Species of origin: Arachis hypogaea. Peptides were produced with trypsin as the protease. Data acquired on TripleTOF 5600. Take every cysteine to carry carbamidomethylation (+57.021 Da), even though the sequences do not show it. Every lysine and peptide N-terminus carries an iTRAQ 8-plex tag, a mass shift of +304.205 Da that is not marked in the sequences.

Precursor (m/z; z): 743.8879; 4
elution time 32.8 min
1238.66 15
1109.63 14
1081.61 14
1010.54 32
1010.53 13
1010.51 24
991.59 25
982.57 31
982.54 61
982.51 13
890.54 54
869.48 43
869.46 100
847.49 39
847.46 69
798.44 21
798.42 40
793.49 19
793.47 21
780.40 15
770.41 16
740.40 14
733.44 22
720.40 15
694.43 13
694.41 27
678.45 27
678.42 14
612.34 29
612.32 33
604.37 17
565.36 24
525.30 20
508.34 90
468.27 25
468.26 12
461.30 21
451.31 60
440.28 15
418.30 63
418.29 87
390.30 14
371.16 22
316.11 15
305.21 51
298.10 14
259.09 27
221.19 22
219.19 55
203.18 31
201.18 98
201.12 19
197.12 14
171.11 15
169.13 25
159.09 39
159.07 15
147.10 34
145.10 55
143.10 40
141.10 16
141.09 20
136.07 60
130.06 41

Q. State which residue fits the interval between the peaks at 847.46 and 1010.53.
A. Difference 163.07, in line with tyrosine (Y) (residue mass 163.06).

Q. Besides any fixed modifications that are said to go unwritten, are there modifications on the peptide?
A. No reportable modification.

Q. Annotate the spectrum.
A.
847.46  b4
418.30  b1
982.54  a5
451.31  y1
890.54  y5
694.41  y3
991.59  y6
565.36  y2
733.44  b3
793.47  y4
604.37  b2
1238.66  b7
390.30  a1
1010.53  b5

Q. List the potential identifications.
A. IWENYVEGEEVSNGATPVENK - high

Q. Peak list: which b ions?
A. b1, b2, b3, b4, b5 and b7.

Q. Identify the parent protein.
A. Ribonuclease (Ahy_A08g041069, A0A445C1J4), residues 713 to 733; number of other genes with the same peptide: 1.